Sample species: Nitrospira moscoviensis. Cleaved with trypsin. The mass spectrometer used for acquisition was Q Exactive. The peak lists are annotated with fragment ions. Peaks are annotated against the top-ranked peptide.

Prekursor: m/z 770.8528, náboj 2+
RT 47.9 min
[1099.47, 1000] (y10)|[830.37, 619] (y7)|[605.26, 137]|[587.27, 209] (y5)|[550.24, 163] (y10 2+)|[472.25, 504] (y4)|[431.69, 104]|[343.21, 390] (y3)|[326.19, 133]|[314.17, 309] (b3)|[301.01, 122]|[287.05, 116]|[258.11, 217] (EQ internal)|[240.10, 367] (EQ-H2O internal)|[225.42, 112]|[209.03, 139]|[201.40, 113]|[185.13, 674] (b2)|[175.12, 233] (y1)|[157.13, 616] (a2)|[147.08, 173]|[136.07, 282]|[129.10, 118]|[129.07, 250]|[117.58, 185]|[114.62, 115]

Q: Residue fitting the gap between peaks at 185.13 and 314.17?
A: A difference of 129.04 is observed; it matches glutamate (E), residue mass 129.04.

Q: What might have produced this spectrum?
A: ALEQPGDGWDEPAR
Probability: 99%

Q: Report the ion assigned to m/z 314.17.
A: m/z 314.17 is b3: the first 3 residues (ALE), charge 1+.

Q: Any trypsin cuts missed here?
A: No site was missed.